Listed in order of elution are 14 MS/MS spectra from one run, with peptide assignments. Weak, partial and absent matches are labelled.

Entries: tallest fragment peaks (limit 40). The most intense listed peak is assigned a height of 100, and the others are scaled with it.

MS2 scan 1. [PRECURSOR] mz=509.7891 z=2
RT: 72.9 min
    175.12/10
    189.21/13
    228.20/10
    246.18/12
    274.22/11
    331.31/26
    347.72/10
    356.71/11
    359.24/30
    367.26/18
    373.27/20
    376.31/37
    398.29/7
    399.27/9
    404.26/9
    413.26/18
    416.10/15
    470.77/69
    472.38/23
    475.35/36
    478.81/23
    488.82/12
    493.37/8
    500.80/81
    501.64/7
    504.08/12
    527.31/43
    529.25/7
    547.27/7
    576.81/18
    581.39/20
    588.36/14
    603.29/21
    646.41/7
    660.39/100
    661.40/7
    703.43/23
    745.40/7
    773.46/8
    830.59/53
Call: TSGLGMVVVR
Conf.: 0.99
PTMs: none
Error: -0.4 ppm
Bond coverage: 8 of 9
Source protein: Lactate dehydrogenase (PAPYR_7734, A0ABQ8UGB2)
Peak annotations: y1 175.12, y2 274.22, y3 373.27, y4 472.38, y5 603.29, y6 660.39, y7 773.46, y8 830.59, b2 189.21, b3 246.18, b4 359.24, b6 547.27, b7 646.41, b8 745.40, b3-H2O 228.20, b5-H2O 398.29, b6-H2O 529.25, parent-H2O^2+ 500.80, y6 isotope 661.40

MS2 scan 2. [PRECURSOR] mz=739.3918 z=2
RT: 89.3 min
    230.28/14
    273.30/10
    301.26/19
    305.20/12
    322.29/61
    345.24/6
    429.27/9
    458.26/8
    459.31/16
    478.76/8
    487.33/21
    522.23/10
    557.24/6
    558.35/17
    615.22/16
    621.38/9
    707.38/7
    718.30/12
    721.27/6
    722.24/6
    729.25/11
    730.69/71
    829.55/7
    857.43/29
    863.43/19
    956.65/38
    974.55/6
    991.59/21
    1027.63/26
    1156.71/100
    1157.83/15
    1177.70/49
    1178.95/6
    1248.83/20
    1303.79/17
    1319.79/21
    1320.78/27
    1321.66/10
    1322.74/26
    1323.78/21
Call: [TMT6plex]-AWQNQVAEFR
Conf.: 0.99
PTMs: a TMT 6/10/11-plex tag on the N-terminus
Error: +0.9 ppm
Bond coverage: 8 of 9
Peak annotations: y2 322.29, y4 522.23, y5 621.38, y7 863.43, y8 991.59, y9 1177.70, b1 301.26, b2 487.33, b5 857.43, b6 956.65, b7 1027.63, b8 1156.71, b9 1303.79, y2-NH3 305.20, y8-NH3 974.55, a1 273.30, a2 459.31, a5 829.55, parent-H2O^2+ 730.69, b8 isotope 1157.83

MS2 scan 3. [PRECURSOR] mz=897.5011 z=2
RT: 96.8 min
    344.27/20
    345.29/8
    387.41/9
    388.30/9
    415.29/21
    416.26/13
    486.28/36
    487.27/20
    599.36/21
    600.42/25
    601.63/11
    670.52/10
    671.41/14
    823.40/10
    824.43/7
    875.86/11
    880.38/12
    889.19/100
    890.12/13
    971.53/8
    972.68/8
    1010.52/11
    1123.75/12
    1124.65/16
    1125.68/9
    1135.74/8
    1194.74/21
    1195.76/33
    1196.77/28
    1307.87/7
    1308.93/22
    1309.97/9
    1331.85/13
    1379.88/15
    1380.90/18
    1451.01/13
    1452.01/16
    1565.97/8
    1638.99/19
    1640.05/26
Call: [TMT6plex]-NAAIAN[Deamidated]SVYTIGVNR selected as M+1
Conf.: 0.45
Lower-ranked matches: [TMT6plex]-NAAIANSVYTIGVN[Deamidated]R selected as M+1 (prob. 0.10)
Peak annotations (first sequence): y10 1123.75, y11 1194.74, y12 1307.87, b1 344.27, b2 415.29, b3 486.28, b4 599.36, b5 670.52, b8 971.53, b11-NH3 1331.85, a2 387.41

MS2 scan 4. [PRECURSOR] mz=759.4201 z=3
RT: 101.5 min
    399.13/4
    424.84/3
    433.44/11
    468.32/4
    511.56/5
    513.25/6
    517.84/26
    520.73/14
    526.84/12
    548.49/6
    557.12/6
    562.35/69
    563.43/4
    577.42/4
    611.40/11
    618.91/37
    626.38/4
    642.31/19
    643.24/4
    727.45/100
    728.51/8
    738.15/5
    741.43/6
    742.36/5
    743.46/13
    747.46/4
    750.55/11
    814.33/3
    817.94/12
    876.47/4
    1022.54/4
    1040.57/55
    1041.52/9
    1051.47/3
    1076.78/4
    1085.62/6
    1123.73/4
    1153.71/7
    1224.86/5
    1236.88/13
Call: [TMT6plex]-AAPAAPTGSVALPEATPQEIR
Conf.: 0.90
PTMs: a TMT 6/10/11-plex tag on the N-terminus
Error: +0.4 ppm
Bond coverage: 6 of 20
Source protein: EamA family transporter (PAPYR_1355, A0ABQ8UUF6)
Peak annotations: y5 642.31, y6 743.46, y9 1040.57, y9^2+ 520.73, y10 1153.71, y10^2+ 577.42, b5 611.40, b10^2+ 526.84, b11 1123.73, b11^2+ 562.35, b12 1236.88, b12^2+ 618.91, b16^2+ 817.94, y9-H2O 1022.54, b10-H2O^2+ 517.84, y5 isotope 643.24, y9 isotope 1041.52

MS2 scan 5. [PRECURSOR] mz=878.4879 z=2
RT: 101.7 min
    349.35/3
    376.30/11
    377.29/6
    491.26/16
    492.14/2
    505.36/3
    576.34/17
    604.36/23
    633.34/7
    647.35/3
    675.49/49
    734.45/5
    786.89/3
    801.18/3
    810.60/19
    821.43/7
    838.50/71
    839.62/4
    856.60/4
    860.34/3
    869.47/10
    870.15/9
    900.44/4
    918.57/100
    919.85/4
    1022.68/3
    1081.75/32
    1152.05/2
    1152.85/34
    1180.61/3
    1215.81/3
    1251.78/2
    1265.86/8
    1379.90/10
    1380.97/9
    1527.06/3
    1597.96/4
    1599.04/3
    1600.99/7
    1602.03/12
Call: [TMT6plex]-FNIAYPSTGAQ[Deamidated]K[TMT6plex]
Conf.: 0.99
PTMs: a TMT 6/10/11-plex tag on the N-terminus, deamidation on Q11 and a TMT 6/10/11-plex tag on K12
Error: +0.2 ppm
Bond coverage: 9 of 11
Source protein: 40S ribosomal protein S6 (PAPYR_10162, A0ABQ8UC79)
Peak annotations: y1 376.30, y2 505.36, y5 734.45, y7 918.57, y8 1081.75, y9 1152.85, y10 1265.86, y11 1379.90, b2 491.26, b3 604.36, b4 675.49, b5 838.50, b7 1022.68, b9 1180.61, b10 1251.78, y7-H2O 900.44, a1 349.35, a4 647.35, a5 810.60, y3 or a3 576.34, parent-H2O^2+ 869.47, b2 isotope 492.14, b5 isotope 839.62, y11 isotope 1380.97

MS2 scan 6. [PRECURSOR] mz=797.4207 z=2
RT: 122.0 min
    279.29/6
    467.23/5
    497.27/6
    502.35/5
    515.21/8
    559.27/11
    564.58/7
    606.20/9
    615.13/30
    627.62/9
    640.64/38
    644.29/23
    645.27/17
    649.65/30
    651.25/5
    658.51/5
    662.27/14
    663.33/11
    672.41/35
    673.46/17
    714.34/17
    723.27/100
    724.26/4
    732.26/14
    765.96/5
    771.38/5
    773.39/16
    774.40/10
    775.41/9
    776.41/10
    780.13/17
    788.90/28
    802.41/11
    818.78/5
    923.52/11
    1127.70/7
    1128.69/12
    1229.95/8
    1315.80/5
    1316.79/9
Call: [TMT6plex]-GNTGLEPTQTSFL
Conf.: 0.90
PTMs: a TMT 6/10/11-plex tag on the N-terminus
Error: +1.2 ppm
Bond coverage: 5 of 12
Source protein: 60S acidic ribosomal protein P0 (PAPYR_723, A0ABQ8UW67)
Peak annotations: y2 279.29, y4 467.23, b3 502.35, b4 559.27, b5 672.41, b9 1127.70, b11 1315.80, y7-NH3 776.41, a5 644.29, a6 773.39, b5 isotope 673.46

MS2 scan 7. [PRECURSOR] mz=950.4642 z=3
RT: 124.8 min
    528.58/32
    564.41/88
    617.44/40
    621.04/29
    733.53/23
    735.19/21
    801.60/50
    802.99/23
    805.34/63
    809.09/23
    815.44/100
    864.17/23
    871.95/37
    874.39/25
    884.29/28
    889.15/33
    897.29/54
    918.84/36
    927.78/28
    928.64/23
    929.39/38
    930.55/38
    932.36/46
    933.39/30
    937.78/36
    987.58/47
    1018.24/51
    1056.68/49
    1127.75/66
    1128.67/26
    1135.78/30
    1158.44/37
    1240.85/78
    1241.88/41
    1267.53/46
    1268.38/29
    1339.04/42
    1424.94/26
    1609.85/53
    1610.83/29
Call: [TMT6plex]-SPNTADLQAIGEEC[Carbamidomethyl]FGEALYHAAR
Conf.: 0.90
PTMs: a TMT 6/10/11-plex tag on the N-terminus and carbamidomethylation on C14
Error: +1.9 ppm
Bond coverage: 8 of 23
Source protein: Clathrin heavy chain (PAPYR_10260, A0ABQ8U846)
Peak annotations: y5 617.44, y7 801.60, y8 930.55, y9 987.58, y14 1609.85, y14^2+ 805.34, y18^2+ 1018.24, b6 815.44, b8 1056.68, b9 1127.75, b10 1240.85, b10^2+ 621.04, b15^2+ 932.36, y20-H2O^3+ 735.19, y23^2+ or b21^2+ 1267.53, b9 isotope 1128.67, b10 isotope 1241.88, y14 isotope 1610.83

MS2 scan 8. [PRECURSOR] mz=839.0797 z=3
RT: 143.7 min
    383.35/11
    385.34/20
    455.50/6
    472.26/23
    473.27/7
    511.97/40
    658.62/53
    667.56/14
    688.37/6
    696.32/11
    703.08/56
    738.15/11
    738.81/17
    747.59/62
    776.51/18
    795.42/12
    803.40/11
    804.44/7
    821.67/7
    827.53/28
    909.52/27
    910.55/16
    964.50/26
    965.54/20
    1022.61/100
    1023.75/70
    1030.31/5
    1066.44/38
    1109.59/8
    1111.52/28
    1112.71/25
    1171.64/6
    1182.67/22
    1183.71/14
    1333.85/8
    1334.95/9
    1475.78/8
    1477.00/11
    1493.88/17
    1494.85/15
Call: unknown

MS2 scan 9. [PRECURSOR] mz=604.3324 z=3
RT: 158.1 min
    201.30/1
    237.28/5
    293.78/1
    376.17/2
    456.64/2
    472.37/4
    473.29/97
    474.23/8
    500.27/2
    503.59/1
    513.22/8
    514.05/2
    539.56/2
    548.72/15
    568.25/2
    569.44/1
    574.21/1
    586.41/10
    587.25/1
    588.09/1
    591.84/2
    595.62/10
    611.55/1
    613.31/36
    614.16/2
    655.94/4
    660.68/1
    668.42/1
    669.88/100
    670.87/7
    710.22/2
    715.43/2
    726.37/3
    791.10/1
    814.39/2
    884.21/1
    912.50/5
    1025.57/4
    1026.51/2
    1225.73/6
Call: [TMT6plex]-N[Deamidated]MSYWLAEIPK[TMT6plex]
Conf.: 0.95
PTMs: a TMT 6/10/11-plex tag on the N-terminus, deamidation on N1 and a TMT 6/10/11-plex tag on K11
Error: +0.7 ppm
Bond coverage: 7 of 10
Source protein: dihydropyrimidine dehydrogenase (NADP(+)) (PAPYR_2780, A0ABQ8UP25)
Peak annotations: y1 376.17, y2 473.29, y2^2+ 237.28, y3 586.41, b4 726.37, b5 912.50, b5^2+ 456.64, b6 1025.57, b6^2+ 513.22, b7^2+ 548.72, b8 1225.73, b8^2+ 613.31, b9^2+ 669.88, y2 isotope 474.23, y3 isotope 587.25, b6 isotope 1026.51

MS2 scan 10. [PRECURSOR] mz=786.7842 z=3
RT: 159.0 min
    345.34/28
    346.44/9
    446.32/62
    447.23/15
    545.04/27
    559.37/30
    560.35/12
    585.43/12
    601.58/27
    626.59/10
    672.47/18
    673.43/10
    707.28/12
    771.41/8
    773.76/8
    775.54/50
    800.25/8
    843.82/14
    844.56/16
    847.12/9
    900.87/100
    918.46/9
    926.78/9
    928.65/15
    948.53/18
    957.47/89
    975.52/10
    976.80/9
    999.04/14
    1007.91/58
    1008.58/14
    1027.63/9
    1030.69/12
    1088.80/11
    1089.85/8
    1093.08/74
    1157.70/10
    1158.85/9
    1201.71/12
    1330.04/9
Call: [TMT6plex]-GLGQW[Trp->Kynurenin]AEILQTQQLITGLR
Conf.: 0.85
PTMs: a TMT 6/10/11-plex tag on the N-terminus and oxidation to kynurenine on W5
Error: +1.6 ppm
Bond coverage: 11 of 18
Source protein: Uncharacterized protein (PAPYR_7772, A0ABQ8UHE5)
Peak annotations: y3 345.34, y4 446.32, y5 559.37, y6 672.47, y8 928.65, y10 1157.70, b4 585.43, b5 775.54, b7 975.52, b8^2+ 545.04, b9 1201.71, b9^2+ 601.58, b14^2+ 900.87, b16^2+ 1007.91, b18^2+ 1093.08, b15^2+ or b7-H2O 957.47, y4 isotope 447.23, y5 isotope 560.35, y6 isotope 673.43, y10 isotope 1158.85

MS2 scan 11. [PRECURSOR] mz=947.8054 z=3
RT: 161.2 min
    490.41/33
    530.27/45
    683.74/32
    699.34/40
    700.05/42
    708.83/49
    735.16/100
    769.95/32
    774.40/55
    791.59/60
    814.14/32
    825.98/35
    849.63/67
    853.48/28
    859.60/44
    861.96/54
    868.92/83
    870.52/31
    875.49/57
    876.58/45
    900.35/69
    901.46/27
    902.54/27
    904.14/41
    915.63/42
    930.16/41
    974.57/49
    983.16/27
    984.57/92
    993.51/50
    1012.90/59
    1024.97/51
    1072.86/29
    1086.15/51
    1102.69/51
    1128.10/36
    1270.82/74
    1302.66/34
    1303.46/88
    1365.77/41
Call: [TMT6plex]-VTDN[Deamidated]MLYAAGMALSAQVTDEQVQR
Conf.: 0.80
Peak annotations: y4 530.27, y6 774.40, y7 875.49, y8 974.57, y9 1102.69, b12^2+ 735.16, b15^2+ 870.52, b13^2+ or b5 791.59

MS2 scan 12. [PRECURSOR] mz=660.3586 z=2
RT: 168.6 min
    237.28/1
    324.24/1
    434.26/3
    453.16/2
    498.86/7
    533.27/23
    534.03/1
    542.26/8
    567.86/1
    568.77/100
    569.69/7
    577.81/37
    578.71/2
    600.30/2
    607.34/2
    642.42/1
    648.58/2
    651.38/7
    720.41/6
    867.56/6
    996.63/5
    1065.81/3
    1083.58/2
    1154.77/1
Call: [TMT6plex]-TYLLFESAF
Conf.: 0.90
PTMs: a TMT 6/10/11-plex tag on the N-terminus
Error: +1.1 ppm
Bond coverage: 5 of 8
Source protein: Nucleolar protein 56 (PAPYR_10545, A0ABQ8UBD6)
Peak annotations: y2 237.28, y3 324.24, y4 453.16, y5 600.30, b4 720.41, b5 867.56, b6 996.63, b7 1083.58, b8 1154.77, b7-H2O 1065.81, parent-H2O^2+ 651.38

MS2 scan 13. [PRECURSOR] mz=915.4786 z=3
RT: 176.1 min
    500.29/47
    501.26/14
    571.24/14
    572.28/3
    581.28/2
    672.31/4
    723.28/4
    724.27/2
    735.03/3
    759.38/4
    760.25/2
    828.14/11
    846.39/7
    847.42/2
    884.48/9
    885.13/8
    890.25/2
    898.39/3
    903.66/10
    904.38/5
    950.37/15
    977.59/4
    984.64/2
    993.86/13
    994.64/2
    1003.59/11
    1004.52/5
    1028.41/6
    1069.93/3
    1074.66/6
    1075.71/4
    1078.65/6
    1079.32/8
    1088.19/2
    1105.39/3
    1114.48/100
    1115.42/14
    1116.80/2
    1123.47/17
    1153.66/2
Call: [TMT6plex]-GC[Carbamidomethyl]DNLTIAPALLDALMSSTAPVER
Conf.: 0.90
PTMs: a TMT 6/10/11-plex tag on the N-terminus and carbamidomethylation on C2
Error: +1.9 ppm
Bond coverage: 12 of 23
Source protein: Transaldolase (PAPYR_925, A0ABQ8UW30)
Peak annotations: y4 500.29, y5 571.24, y6 672.31, y7 759.38, y8 846.39, y9 977.59, y11^2+ 581.28, b6 890.25, b7 1003.59, b8 1074.66, b12^2+ 735.03, b14^2+ 828.14, b15^2+ 884.48, b16^2+ 950.37, b17^2+ 993.86, b20^2+ 1123.47, b19-H2O^2+ 1078.65, b20-H2O^2+ 1114.48, y4 isotope 501.26, y5 isotope 572.28, y7 isotope 760.25, y8 isotope 847.42, b7 isotope 1004.52, b8 isotope 1075.71

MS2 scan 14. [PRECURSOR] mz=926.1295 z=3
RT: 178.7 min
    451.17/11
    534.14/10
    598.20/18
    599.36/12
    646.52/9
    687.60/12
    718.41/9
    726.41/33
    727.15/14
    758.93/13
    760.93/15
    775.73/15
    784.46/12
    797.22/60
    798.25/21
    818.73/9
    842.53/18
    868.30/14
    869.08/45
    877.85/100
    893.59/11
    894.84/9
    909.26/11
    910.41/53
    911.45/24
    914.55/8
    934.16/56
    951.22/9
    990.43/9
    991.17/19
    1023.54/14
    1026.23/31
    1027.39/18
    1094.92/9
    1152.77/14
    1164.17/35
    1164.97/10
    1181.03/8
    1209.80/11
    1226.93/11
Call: [TMT6plex]-W[Trp->Kynurenin]LIETQFGEETDAIIAQFM[Oxidation]ER
Conf.: 0.80
Peak annotations: y3 451.17, y4 598.20, y5 726.41, y6 797.22, y7 910.41, y8 1023.54, y16^2+ 951.22, b3 646.52, b11^2+ 784.46, b13^2+ 877.85, b14^2+ 934.16, b15^2+ 990.43, b16^2+ 1026.23, y6 isotope 798.25, y7 isotope 911.45

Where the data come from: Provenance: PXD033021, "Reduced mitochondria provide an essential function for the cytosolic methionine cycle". This one is from Paratrimastix pyriformis. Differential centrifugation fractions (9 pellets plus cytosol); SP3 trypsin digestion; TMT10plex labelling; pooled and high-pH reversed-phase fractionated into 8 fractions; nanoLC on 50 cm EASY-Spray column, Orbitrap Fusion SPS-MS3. Protease: trypsin. Instrument: Orbitrap Fusion, CID. Fragment masses are of low resolution, good to about 0.5 m/z.